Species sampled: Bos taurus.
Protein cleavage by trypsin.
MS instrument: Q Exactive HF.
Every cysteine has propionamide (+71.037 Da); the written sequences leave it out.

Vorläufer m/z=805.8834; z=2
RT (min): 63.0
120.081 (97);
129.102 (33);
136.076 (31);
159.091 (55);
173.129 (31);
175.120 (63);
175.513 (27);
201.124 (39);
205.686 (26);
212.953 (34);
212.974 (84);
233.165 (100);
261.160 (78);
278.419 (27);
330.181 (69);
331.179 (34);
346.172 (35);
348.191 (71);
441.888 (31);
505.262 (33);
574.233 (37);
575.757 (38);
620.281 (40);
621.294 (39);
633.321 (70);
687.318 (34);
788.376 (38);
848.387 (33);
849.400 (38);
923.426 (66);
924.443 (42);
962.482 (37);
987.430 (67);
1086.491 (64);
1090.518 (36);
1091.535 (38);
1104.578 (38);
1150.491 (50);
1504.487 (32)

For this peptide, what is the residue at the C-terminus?
R, that is, arginine.

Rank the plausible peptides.
FLSLYGDQIDM(+15.99)HR (very high)

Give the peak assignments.
- 120.081: immonium F
- 136.076: immonium Y
- 173.129: int LS-CO
- 175.120: y1+
- 201.124: int LS
- 233.165: a2+
- 261.160: b2+
- 330.181: b3-H2O+
- 348.191: b3+
- 687.318: y5+
- 923.426: y8-CH4SO+
- 924.443: b8+
- 987.430: y8+
- 1086.491: y9-CH4SO+
- 1150.491: y9+

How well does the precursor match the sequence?
Theoretical m/z 805.8852; mass error -2.3 ppm.

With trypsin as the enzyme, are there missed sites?
None.

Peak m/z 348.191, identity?
The ion observed at m/z 348.191 is b3+. It represents the first 3 residues (FLS), charge 1+.